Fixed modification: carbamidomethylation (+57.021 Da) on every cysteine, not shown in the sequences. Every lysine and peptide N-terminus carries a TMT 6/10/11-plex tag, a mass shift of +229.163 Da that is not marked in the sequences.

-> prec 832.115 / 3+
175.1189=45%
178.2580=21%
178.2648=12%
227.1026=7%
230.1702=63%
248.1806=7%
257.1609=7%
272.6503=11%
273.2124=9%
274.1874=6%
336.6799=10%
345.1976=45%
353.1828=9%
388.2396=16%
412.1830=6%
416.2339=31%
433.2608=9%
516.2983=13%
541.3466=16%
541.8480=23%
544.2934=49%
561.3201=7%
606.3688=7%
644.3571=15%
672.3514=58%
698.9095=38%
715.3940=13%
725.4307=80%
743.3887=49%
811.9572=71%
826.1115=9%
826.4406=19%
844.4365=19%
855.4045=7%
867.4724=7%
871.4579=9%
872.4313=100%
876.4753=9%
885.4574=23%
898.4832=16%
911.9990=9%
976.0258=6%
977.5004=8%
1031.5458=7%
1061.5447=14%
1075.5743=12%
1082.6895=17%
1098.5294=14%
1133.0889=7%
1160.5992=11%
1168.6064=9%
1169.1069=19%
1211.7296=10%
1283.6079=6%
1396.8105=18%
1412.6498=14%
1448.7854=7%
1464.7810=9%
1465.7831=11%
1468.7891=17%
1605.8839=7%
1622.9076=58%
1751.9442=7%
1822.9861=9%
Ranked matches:
- DAQQAEPEGQEKPSPAVVR | 99%
Theoretical neutral mass: 2493.3229 Da; Explained intensity: 85%; Bonds covered: 14 of 18; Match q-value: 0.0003; Protein match: Protein PRRC2C isoform X2 (Prrc2c, A0A9J7JSD1); Residues: 2100-2118; Neutral mass: 2493.323 Da; Residues whose order the peaks leave open: P7-E8, G9-Q10, P13-S14, P15-A16
Explained peaks:
175.1189=45% "y_1"
178.2580=21% "?"
178.2648=12% "?"
227.1026=7% "int(EP)"
230.1702=63% "intact tag"
248.1806=7% "?"
257.1609=7% "y_2-NH3"
272.6503=11% "?"
273.2124=9% "?"
274.1874=6% "y_2"
336.6799=10% "?"
345.1976=45% "b_1"
353.1828=9% "int(PSPA)"
388.2396=16% "a_2"
412.1830=6% "int(PEGQ)"
416.2339=31% "b_2"
433.2608=9% "?"
516.2983=13% "a_3"
541.3466=16% "y_5"
541.8480=23% "y_8++"
544.2934=49% "b_3"
561.3201=7% "?"
606.3688=7% "y_9++"
644.3571=15% "a_4"
672.3514=58% "b_4"
698.9095=38% "y_11++"
715.3940=13% "a_5"
725.4307=80% "y_7"
743.3887=49% "b_5"
811.9572=71% "y_13++"
826.1115=9% "prec-H2O+++"
826.4406=19% "prec-NH3+++"
844.4365=19% "a_6"
855.4045=7% "b_6-NH3"
867.4724=7% "y_14-H2O++"
871.4579=9% "?"
872.4313=100% "b_6"
876.4753=9% "y_14++"
885.4574=23% "b_12++"
898.4832=16% "int(PEGQEK)"
911.9990=9% "y_15++"
976.0258=6% "y_16++"
977.5004=8% "b_14++"
1031.5458=7% "y_17-NH3++"
1061.5447=14% "b_16++"
1075.5743=12% "y_18++"
1082.6895=17% "y_8"
1098.5294=14% "b_8"
1133.0889=7% "?"
1160.5992=11% "?"
1168.6064=9% "?"
1169.1069=19% "?"
1211.7296=10% "y_9"
1283.6079=6% "b_10"
1396.8105=18% "y_11"
1412.6498=14% "b_11"
1448.7854=7% "?"
1464.7810=9% "?"
1465.7831=11% "?"
1468.7891=17% "?"
1605.8839=7% "y_13-NH3"
1622.9076=58% "y_13"
1751.9442=7% "y_14"
1822.9861=9% "y_15"

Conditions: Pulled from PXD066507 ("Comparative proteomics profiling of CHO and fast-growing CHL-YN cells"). Species of origin: Cricetulus griseus. Sample details: tmt channels: CHO-K1-IgG cells, CHL-YN-IgG cells, lung tissue (triplicates); fraction: 23. Proteolytic enzyme: trypsin. Spectra from Orbitrap Fusion Lumos, fragmentation method HCD.